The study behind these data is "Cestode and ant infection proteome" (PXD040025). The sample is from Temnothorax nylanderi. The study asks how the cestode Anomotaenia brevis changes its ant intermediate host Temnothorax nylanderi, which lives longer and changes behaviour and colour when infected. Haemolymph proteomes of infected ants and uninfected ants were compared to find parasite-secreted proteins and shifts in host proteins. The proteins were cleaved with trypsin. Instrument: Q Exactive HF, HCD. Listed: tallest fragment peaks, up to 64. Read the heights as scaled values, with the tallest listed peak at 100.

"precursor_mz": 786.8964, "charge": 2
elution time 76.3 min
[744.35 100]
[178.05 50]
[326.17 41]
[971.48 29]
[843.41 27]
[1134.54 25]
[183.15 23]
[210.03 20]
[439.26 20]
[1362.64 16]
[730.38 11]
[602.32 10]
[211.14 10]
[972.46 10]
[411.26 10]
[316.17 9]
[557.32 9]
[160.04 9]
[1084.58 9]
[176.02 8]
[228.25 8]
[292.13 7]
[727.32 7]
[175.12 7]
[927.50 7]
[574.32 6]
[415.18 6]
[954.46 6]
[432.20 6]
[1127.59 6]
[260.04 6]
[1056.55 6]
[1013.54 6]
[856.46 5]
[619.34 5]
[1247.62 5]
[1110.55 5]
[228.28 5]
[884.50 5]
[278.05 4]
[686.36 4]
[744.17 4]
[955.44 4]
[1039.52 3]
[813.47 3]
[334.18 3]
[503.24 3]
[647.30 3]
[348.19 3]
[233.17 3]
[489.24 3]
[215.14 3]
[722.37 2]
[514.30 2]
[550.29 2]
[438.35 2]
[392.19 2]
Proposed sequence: PIDLYQVPGSAPC(+57.02)R (secure)
Monoisotopic mass: 1571.7766 Da; Error: +1.0 ppm; Intensity explained: 62%; Bonds covered: 10 of 13; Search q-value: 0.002; Observed mass: 1571.778 Da
Peak identities:
175.12,y1
183.15,a2
211.14,b2
292.13,int YQ
326.17,b3
411.26,a4
415.18,y3-NH3
432.20,y3
439.26,b4
503.24,y4
574.32,a5
602.32,b5
647.30,y6
727.32,y7-NH3
730.38,b6
744.35,y7
843.41,y8
954.46,y9-NH3
971.48,y9
1134.54,y10
1247.62,y11
1362.64,y12